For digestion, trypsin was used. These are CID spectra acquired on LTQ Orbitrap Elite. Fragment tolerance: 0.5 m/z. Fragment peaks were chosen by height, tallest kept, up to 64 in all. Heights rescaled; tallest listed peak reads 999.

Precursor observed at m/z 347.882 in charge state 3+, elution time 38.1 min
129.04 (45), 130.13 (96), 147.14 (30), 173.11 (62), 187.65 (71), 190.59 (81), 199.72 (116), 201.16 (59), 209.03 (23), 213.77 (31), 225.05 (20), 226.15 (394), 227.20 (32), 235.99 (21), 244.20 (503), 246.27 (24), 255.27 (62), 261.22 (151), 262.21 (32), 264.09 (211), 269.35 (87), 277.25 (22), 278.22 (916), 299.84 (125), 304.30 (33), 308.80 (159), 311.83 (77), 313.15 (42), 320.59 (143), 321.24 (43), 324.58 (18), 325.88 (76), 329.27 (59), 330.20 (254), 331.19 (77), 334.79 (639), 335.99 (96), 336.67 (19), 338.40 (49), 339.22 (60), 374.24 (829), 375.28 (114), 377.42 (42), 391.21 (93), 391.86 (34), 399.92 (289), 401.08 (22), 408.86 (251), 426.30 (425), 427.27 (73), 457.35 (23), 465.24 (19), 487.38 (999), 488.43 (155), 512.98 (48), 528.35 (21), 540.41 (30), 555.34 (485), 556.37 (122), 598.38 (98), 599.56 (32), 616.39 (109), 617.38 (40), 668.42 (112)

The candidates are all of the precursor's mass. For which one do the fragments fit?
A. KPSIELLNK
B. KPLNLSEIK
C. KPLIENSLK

Answer A: KPSIELLNK. Ion types: b and y; matched: 19 for A, 8 for B and 7 for C.

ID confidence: very strong, 99%
What each peak is: y(1) 147.14 | y(2) 261.22 | y(3) 374.24 | y(4) 487.38 | y(4)++ 244.20 | y(5) 616.39 | y(5)++ 308.80 | y(7)++ 408.86 | y(8)++ 457.35 | b(2) 226.15 | b(3) 313.15 | b(4) 426.30 | b(4)++ 213.77 | b(5) 555.34 | b(5)++ 278.22 | b(6) 668.42 | b(6)++ 334.79 | b(7)++ 391.21 | y(1)-NH3 130.13 | y(5)-H2O 598.38 | y(5)-H2O++ 299.84 | y(7)-H2O++ 399.92 | b(5)-H2O++ 269.35 | y(3) M+1 375.28 | b(4) M+1 427.27 | y(4) M+1 488.43 | b(5) M+1 556.37 | y(5)-H2O M+1 599.56 | y(5) M+1 617.38